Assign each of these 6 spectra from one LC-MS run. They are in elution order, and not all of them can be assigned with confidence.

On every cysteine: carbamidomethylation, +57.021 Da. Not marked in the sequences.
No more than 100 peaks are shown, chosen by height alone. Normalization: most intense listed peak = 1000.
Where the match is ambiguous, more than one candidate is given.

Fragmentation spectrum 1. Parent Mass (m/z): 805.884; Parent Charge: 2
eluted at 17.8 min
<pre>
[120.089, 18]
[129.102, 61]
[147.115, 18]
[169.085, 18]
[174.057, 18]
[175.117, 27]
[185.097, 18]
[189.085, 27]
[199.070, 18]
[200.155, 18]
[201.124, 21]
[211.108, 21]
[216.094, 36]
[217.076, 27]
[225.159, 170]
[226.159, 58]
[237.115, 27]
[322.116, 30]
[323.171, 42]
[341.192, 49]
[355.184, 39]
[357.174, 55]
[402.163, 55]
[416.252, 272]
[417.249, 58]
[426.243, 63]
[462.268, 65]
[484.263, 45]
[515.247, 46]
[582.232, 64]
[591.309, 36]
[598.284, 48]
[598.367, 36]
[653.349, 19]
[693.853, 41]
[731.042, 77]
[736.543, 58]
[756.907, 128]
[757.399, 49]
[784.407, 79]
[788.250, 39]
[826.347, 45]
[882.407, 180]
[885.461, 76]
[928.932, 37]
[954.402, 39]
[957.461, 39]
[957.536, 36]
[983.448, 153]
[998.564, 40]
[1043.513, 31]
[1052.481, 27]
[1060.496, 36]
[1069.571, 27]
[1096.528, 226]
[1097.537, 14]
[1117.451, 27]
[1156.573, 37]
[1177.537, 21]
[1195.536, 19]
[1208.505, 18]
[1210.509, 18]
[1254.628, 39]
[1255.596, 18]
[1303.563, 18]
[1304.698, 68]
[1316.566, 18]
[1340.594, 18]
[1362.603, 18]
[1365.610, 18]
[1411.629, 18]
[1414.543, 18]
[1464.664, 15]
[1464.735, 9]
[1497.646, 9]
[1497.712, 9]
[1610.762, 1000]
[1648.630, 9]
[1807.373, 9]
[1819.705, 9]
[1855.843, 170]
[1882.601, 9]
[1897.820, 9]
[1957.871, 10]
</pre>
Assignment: IDQSALTGES(+79.97)LPATK (firm, 98%)
Intensity explained: 34%
Labelled peaks:
  416.252 y4
  1096.528 y10
  882.407 y8
  983.448 y9
  756.907 prec-H3PO4++
  784.407 y8-H3PO4
  885.461 y9-H3PO4
  129.102 y1-H2O
  402.163 internal DQSA
  357.174 b3
  515.247 b5
  998.564 y10-H3PO4
  1254.628 y12
  598.367 y6-H3PO4
  1069.571 y11-H3PO4
  201.124 a2
  211.108 b2-H2O
  1177.537 b11-H2O
  1195.536 b11
  147.115 y1
  1365.610 y13-NH3
  1464.664 b14
  1097.537 y10 M+1
  1497.712 y14

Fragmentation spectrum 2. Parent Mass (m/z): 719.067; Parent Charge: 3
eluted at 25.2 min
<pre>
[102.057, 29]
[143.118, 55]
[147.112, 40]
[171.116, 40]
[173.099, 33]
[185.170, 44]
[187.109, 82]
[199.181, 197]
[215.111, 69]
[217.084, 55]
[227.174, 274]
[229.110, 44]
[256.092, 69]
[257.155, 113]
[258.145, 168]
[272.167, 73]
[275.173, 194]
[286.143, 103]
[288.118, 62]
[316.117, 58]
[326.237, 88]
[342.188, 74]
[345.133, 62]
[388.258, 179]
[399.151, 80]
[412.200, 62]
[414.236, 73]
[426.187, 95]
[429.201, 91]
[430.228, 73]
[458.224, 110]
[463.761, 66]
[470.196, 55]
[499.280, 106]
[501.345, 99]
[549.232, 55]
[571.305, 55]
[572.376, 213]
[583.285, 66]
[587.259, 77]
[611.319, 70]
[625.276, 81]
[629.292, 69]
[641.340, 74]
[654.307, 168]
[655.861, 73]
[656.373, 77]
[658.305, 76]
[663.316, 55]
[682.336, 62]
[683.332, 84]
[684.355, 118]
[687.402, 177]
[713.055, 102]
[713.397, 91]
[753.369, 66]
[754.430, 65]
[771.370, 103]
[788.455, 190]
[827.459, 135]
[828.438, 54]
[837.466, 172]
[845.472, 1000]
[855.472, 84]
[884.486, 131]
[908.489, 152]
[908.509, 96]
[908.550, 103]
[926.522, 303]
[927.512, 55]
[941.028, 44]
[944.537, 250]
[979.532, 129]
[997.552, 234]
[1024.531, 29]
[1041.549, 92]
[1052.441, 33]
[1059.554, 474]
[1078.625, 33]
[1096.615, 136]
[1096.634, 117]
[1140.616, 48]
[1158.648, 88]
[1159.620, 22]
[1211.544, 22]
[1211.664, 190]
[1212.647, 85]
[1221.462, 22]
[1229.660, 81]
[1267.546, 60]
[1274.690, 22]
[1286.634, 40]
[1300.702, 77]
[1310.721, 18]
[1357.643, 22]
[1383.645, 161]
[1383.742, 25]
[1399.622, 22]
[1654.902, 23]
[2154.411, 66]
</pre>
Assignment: ILVLDEATAAVDVGTDALIQK (firm, 99%)
Intensity explained: 59%
Labelled peaks:
  845.472 y8
  1059.554 y10
  926.522 b9
  227.174 b2
  944.537 y9
  997.552 b10
  572.376 y5
  199.181 a2
  275.173 y2
  788.455 y7
  1211.664 b12
  388.258 y3
  687.402 y6
  837.466 b8-H2O
  258.145 y2-NH3
  827.459 y8-H2O
  979.532 b10-H2O
  1096.634 b11
  713.055 prec-H2O+++
  501.345 y4
  908.509 b9-H2O
  1041.549 y10-H2O
  429.201 internal LDEA
  1158.648 y11
  1212.647 y12-NH3
  855.472 b8
  1229.660 y12
  1300.702 y13
  414.236 y8-H2O++
  463.761 y9-H2O++
  754.430 b7
  288.118 internal TDA
  571.305 y11-NH3++
  927.512 y9-NH3
  828.438 y8-NH3
  1140.616 y11-H2O
  147.112 y1
  1078.625 b11-H2O
  1383.742 y14-H2O
  1310.721 b13

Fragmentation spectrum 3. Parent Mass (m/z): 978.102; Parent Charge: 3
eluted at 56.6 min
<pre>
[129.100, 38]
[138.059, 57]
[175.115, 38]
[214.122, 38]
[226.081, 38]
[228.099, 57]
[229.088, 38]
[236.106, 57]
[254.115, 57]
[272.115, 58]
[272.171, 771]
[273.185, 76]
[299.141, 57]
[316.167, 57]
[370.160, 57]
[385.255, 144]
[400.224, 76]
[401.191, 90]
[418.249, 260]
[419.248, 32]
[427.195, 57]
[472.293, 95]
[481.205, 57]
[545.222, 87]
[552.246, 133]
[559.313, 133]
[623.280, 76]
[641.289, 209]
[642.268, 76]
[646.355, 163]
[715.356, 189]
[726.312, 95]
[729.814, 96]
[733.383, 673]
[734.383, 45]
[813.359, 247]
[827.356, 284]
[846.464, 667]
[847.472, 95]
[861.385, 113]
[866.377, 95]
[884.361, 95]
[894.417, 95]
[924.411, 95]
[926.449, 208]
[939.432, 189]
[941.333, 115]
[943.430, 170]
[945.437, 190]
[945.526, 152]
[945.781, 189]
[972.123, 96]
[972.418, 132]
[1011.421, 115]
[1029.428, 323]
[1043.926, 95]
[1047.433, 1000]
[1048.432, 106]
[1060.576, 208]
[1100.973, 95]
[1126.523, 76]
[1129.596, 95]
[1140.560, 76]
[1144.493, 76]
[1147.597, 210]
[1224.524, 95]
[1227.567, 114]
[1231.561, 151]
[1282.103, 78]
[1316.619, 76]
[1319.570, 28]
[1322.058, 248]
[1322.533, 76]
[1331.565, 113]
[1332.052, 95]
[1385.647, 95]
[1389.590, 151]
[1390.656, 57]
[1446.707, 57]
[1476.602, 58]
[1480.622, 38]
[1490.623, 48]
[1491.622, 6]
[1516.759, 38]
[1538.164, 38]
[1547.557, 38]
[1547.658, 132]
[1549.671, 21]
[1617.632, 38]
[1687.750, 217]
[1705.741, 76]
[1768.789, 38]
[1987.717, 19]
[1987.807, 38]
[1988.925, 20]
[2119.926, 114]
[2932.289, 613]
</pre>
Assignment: VGAGDGPSGEGYPSSASASAS(+79.97)DVLSSSSLPR (tentative, 55%); or VGAGDGPSGEGYPSSASAS(+79.97)ASDVLSSSSLPR (speculative, 35%); or VGAGDGPSGEGYPSSAS(+79.97)ASASDVLSSSSLPR (speculative, 5%)
The fragments leave the site open.
Labelled peaks (best match):
  1047.433 b12
  272.171 y2
  733.383 y7
  846.464 y8
  2932.289 prec
  1029.428 b12-H2O
  827.356 b10
  1687.750 b20-H2O
  641.289 b8
  1060.576 y10
  945.437 prec-H3PO4+++
  943.430 y19++
  646.355 y6
  945.526 y9
  1389.590 b16
  385.255 y3
  559.313 y5
  972.418 prec-NH3+++
  1547.658 b18
  1227.567 y11
  1048.432 b12 M+1
  472.293 y4
  847.472 y8 M+1
  866.377 b11-H2O
  884.361 b11
  1129.596 y11-H3PO4
  1385.647 y13
  623.280 b8-H2O
  1144.493 b13
  1705.741 b20
  1476.602 b17
  734.383 y7 M+1
  129.100 a2
  175.115 y1
  1516.759 y16-H3PO4
  1987.717 b22

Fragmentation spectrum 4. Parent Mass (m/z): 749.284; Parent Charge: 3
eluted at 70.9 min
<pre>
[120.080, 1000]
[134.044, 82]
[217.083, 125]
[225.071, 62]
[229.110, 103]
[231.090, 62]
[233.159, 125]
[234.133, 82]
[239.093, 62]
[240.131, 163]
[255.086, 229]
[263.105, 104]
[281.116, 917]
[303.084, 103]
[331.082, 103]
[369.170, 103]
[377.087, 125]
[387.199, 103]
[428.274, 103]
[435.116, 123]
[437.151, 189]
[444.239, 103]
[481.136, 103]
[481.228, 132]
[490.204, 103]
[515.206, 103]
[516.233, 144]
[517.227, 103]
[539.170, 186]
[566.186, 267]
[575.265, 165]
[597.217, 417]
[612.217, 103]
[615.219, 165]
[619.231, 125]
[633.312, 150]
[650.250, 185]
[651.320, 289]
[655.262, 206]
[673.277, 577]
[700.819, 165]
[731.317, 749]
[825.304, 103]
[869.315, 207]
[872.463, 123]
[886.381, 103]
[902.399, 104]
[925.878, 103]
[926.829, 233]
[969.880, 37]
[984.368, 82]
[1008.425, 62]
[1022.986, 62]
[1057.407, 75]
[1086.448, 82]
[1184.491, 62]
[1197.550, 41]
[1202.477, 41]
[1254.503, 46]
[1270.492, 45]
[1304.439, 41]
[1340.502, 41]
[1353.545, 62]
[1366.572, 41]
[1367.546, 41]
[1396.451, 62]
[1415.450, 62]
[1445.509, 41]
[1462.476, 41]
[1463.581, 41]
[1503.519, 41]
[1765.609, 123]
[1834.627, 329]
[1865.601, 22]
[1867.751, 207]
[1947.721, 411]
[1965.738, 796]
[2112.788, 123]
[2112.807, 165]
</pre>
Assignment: KEEEKEES(+79.97)DDDM(+15.99)GFSLFD (good, 85%); or something unlisted (speculative, 15%)
Intensity explained: 40%
Labelled peaks:
  120.080 imm F
  281.116 y2
  1965.738 b16
  1947.721 b16-H2O
  1834.627 b15-H2O
  926.829 b15++
  1867.751 b16-H3PO4
  2112.807 b17
  240.131 b2-H2O
  516.233 b4
  481.228 y4
  1765.609 b14
  435.116 internal DDM(+15.99)G
  902.399 b7
  263.105 y2-H2O
  369.170 b3-H2O
  134.044 y1
  1086.448 b9-H3PO4

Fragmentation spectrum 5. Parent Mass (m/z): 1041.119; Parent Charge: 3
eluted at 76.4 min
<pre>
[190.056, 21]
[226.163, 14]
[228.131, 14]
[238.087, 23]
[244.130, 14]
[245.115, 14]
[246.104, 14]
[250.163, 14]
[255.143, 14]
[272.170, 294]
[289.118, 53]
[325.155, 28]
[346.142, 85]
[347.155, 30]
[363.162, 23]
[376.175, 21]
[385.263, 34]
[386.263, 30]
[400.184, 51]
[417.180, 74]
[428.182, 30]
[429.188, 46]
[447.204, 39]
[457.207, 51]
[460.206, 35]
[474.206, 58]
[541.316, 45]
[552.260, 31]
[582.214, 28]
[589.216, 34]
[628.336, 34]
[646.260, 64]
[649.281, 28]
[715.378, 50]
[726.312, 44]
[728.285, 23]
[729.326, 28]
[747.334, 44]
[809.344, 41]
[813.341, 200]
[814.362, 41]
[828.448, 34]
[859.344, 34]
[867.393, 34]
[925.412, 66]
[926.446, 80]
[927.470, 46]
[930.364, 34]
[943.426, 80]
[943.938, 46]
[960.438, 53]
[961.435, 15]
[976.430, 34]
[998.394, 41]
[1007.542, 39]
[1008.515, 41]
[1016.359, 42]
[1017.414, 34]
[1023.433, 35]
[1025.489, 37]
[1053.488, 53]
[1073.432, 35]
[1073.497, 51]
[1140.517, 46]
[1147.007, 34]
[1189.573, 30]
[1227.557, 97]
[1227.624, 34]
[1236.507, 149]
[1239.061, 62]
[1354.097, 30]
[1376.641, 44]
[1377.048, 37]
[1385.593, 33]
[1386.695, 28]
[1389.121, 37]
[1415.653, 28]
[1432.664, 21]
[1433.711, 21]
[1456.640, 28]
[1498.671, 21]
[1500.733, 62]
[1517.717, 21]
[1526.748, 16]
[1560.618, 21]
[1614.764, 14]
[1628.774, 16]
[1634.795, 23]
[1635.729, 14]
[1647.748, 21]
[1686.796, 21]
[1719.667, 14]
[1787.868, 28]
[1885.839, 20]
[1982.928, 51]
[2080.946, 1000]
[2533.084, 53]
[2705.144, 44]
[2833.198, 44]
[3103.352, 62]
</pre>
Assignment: (+42.01)-M(+15.99)VGAGDGPSGEGYPSSASASASDVLSSSS(+79.97)LPR (fair, 65%); or (+42.01)-M(+15.99)VGAGDGPSGEGYPSSASASASDVLSSS(+79.97)SLPR (speculative, 30%)
The fragments leave the site open.
Labelled peaks (best match):
  272.170 y2
  813.341 y7
  1236.507 b13
  1227.557 y11
  346.142 b3
  926.446 y8
  943.426 y19++
  417.180 b4
  646.260 b7
  474.206 b5
  2533.084 y26
  289.118 b2
  1053.488 y21++
  715.378 y7-H3PO4
  1140.517 y10
  541.316 y5-H3PO4
  2705.144 y28
  2833.198 y30
  726.312 y6
  998.394 b11-H2O
  1025.489 y9
  1073.432 b12
  385.263 y3
  589.216 b6
  628.336 y6-H3PO4
  828.448 y8-H3PO4
  552.260 y4
  1189.573 y25-H3PO4++
  1456.640 y14
  1787.868 y19-H3PO4
  190.056 b1
  1560.618 b17-H2O
  1885.839 y19
  255.143 y2-NH3
  1614.764 y16

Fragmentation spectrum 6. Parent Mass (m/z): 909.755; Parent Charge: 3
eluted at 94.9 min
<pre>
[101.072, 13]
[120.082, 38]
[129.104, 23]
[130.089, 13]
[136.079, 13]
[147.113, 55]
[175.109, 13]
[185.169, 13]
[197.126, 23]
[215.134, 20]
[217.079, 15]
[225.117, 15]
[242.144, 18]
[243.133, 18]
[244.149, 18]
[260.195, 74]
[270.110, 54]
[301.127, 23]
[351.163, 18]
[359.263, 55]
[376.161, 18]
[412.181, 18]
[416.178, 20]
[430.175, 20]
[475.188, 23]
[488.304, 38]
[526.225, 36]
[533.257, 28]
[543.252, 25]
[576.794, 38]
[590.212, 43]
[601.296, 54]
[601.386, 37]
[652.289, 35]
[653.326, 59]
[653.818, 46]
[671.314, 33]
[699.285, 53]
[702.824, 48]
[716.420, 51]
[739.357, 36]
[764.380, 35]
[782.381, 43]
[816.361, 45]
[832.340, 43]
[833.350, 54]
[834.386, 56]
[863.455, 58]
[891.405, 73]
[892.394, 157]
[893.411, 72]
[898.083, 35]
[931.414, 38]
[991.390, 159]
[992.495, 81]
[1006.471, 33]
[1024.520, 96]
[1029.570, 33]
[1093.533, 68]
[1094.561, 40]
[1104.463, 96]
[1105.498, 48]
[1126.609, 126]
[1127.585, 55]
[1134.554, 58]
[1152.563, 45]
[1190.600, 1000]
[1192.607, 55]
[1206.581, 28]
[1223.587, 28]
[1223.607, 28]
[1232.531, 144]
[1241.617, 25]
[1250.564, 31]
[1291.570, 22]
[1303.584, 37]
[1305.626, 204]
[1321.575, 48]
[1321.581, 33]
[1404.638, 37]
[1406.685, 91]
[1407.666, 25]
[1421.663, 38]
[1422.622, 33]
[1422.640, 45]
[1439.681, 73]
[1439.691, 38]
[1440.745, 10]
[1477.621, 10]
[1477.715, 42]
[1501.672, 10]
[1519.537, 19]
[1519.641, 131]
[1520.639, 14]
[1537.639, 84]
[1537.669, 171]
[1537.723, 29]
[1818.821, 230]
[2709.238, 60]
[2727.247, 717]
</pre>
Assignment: ELS(+79.97)GIHYELQATDPTEM(+15.99)DLEVIK (firm, 99%)
Intensity explained: 65%
Labelled peaks:
  1190.600 y10
  2727.247 prec
  1305.626 y11
  1537.669 b13
  991.390 b8-H2O
  1232.531 b10-H2O
  1519.641 b13-H2O
  1104.463 b9-H2O
  1024.520 b9-H3PO4
  1406.685 y12
  992.495 y8
  260.195 y2
  1439.681 b13-H3PO4
  1093.533 y9
  653.326 y11++
  863.455 y7
  147.113 y1
  359.263 y3
  699.285 b6-H2O
  716.420 y6
  702.824 b12-H2O++
  1152.563 b10-H3PO4
  590.212 internal PTEM(+15.99)D
  782.381 b7-H3PO4
  1477.715 y13
  488.304 y4
  576.794 b10-H3PO4++
  1404.638 b12-H2O
  601.386 y5
  1303.584 b11-H2O
  739.357 y13++
  652.289 b11-H2O++
  1422.622 b12
  1321.581 b11
  1250.564 b10
  1223.607 b11-H3PO4
  543.252 internal IHYE
  475.188 internal PTEM(+15.99)
  129.104 y1-H2O
  301.127 internal HY
  430.175 internal HYE
  416.178 internal QATD
  243.133 b2
  1520.639 b13-H2O M+1
  101.072 imm Q
  130.089 y1-NH3
  136.079 imm Y

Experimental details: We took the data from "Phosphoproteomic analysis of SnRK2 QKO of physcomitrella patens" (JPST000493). The study looks for phosphoproteins that act downstream of SnRK2 protein kinases in abscisic acid (ABA) signalling in the moss Physcomitrella patens. Phosphoproteomes of a SnRK2 quadruple knockout mutant were measured by label-free LC-MS/MS, presumably alongside wild type. Recorded for this sample: organism: Physcomitrella patens. Proteins were digested with trypsin. These spectra were measured on TripleTOF 5600.